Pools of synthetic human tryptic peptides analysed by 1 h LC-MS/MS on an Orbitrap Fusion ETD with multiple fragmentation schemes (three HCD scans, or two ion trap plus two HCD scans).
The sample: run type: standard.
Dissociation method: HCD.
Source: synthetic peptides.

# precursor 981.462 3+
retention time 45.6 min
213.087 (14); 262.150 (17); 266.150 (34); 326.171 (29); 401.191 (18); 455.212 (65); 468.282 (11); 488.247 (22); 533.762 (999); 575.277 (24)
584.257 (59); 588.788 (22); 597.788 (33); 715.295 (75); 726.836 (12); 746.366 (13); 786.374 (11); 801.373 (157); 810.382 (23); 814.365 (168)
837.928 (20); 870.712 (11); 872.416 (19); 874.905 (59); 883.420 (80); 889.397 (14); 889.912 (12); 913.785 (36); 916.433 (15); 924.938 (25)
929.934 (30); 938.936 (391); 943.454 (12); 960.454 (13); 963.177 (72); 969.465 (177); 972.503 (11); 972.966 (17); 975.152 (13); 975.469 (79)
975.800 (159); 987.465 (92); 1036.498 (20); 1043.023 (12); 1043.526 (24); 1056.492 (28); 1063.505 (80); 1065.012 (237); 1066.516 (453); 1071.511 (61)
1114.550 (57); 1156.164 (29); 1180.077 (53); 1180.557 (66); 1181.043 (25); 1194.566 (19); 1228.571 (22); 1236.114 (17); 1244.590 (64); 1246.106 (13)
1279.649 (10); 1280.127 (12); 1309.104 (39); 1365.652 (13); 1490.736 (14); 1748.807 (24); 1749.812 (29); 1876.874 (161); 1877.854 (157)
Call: DPLEEMVPLSHLEEEQPPAPESPESR [99%]
Mods: none
Explained intensity: 83%
Order taken from the database: D1-P2, P8-S10, H11-E13, P20-E21, P23-E24, S25-R26
Ions assigned: 262.150: y2; 488.247: y4; 575.277: y5; 801.373: y7; 401.191: y7^2; 872.416: y8; 969.465: y9; 1066.516: y10; 533.762: y10^2; 1194.566: y11; 597.788: y11^2; 726.836: y13^2; 916.433: y16^2; 1065.012: y19^2; 1114.550: y20^2; 1180.077: y21^2; 1244.590: y22^2; 1309.104: y23^2; 1365.652: y24^2; 213.087: b2; 326.171: b3; 455.212: b4; 584.257: b5; 715.295: b6; 814.365: b7; 1490.736: b13; 810.382: b14^2; 1748.807: b15; 874.905: b15^2; 1876.874: b16; 938.936: b16^2; 987.465: b17^2; 1071.511: b19^2; 588.788: y11-H2O^2; 1056.492: y19-NH3^2; 929.934: b16-H2O^2; 786.374: a7; 975.469: parent-H2O^3; 975.800: parent-NH3^3; 266.150: internal PPA; 1749.812: b15 iso1